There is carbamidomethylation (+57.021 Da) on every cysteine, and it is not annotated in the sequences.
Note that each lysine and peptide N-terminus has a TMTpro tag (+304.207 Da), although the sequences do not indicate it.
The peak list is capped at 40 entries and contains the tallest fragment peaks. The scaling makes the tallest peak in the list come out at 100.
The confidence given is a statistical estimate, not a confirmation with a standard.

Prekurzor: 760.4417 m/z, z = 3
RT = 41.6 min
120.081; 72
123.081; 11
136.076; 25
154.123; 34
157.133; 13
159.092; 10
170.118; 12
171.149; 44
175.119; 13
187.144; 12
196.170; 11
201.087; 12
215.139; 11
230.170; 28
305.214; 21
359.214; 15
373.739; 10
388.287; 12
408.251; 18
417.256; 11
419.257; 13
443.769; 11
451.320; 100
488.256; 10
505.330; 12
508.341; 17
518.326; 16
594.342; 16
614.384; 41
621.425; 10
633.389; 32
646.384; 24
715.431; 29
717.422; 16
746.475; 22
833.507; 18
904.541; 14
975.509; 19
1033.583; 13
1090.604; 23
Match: SLQLSAEGFLTLTYK
ID confidence: very strong
PTMs: only the fixed ones
Precursor error: -1.6 ppm
Explained intensity: 54%
Bonds covered: 10 of 14
Protein: Cation-independent mannose-6-phosphate receptor (Igf2r, Q07113)
Residues: 1004-1018
Species: Mus musculus
Residues the ladder does not order: S1-L2, F9-L12
Marked peaks: 451.32 -> y1, 614.38 -> y2, 715.43 -> y3, 505.33 -> b2, 633.39 -> b3, 746.48 -> b4, 833.51 -> b5, 904.54 -> b6, 1033.58 -> b7, 1090.60 -> b8, 187.14 -> int(LT-CO), 201.09 -> int(AE), 215.14 -> int(LT), 120.08 -> imm(F), 136.08 -> imm(Y), 305.21 -> cleaved tag
Apparently also in the isolation window: NVQAEEMVEFSSGLK [z=3] - 518.33 -> b2, 621.43 -> y3, 646.38 -> b3, 717.42 -> b4, 975.51 -> b6

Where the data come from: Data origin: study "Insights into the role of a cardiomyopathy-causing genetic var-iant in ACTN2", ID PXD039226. This one is from Mus musculus. Sample conditions: strain: C57BL/6J; material: embryonic heart ventricle; time: embryonic day 15.5; multiplexed genotypes: wild type and homozygous Actn2 p.Met228Thr (6 each). The protease here was trypsin. Spectra from Q Exactive HF.